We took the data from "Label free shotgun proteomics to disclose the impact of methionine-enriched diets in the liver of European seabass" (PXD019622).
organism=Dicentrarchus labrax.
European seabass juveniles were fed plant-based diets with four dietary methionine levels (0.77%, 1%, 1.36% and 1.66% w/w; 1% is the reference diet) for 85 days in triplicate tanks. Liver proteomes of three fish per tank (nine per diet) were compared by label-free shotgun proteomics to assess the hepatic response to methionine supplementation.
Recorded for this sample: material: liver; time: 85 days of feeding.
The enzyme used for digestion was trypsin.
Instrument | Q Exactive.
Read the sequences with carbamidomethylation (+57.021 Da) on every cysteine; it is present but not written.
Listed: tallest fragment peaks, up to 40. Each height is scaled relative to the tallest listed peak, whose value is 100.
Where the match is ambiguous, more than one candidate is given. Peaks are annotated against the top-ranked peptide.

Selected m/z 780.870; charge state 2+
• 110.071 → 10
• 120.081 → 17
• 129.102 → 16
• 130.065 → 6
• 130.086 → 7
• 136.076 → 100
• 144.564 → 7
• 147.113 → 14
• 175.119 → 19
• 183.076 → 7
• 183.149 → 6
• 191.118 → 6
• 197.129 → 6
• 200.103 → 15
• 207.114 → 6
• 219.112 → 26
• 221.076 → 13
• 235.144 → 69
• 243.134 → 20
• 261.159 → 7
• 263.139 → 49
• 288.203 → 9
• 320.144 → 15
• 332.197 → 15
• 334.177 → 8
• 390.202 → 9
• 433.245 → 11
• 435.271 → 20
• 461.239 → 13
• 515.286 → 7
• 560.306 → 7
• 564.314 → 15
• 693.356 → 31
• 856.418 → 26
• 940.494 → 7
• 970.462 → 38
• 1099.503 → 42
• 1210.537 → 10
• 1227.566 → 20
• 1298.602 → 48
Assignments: 136.076 = imm. Y; 235.144 = a2; 263.139 = b2; 1298.602 = y10; 1099.503 = y8; 970.462 = y7; 693.356 = y5; 856.418 = y6; 435.271 = y3; 1227.566 = y9; 175.119 = y1; 120.081 = imm. F; 564.314 = y4; 200.103 = int AQ; 1210.537 = y9-NH3; 390.202 = int EFL; 288.203 = y2; 334.177 = b3; 261.159 = int FL
Candidate peptides:
#1 VYAQENYEEFLR | very high, 99%
PTMs: none; Bond coverage: 10 of 11; Measured neutral mass: 1559.725 Da; Order taken from the database: V1-Y2